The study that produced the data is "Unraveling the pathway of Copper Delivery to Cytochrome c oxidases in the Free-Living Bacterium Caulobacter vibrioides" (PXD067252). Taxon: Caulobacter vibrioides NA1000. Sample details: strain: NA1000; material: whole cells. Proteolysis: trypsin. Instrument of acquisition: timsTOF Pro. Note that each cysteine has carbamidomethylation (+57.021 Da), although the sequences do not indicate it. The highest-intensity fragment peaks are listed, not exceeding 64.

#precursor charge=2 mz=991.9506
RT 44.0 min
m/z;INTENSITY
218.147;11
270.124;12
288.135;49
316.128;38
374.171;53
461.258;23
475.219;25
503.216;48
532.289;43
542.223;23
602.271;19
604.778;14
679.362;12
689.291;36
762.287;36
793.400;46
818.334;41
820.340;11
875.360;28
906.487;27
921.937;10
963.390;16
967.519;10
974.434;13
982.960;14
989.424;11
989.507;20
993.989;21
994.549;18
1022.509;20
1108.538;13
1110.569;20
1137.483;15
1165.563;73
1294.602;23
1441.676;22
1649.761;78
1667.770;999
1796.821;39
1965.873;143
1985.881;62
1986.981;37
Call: WEPEFEGSDLNFAGWAK (high)
Molecular formula: C93H123N21O28
Theoretical neutral mass: 1981.8846 Da
Mass error: +1.0 ppm
Intensity explained: 77%
Backbone bonds with an ion: 12 of 16
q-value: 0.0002
Order taken from the database: P3-E4, S8-D9, G14-W15, A16-K17
Labelled peaks: 218.15 (y2), 288.14 (a2), 316.13 (b2), 374.17 (PEF internal), 461.26 (y4), 503.22 (EPEF internal), 532.29 (y5), 542.22 (b4), 679.36 (y6), 689.29 (b5), 793.40 (y7), 818.33 (b6), 875.36 (b7), 906.49 (y8), 982.96 (parent-H2O 2+), 1108.54 (y10), 1165.56 (y11), 1294.60 (y12), 1441.68 (y13), 1649.76 (y15-H2O), 1667.77 (y15), 1796.82 (y16)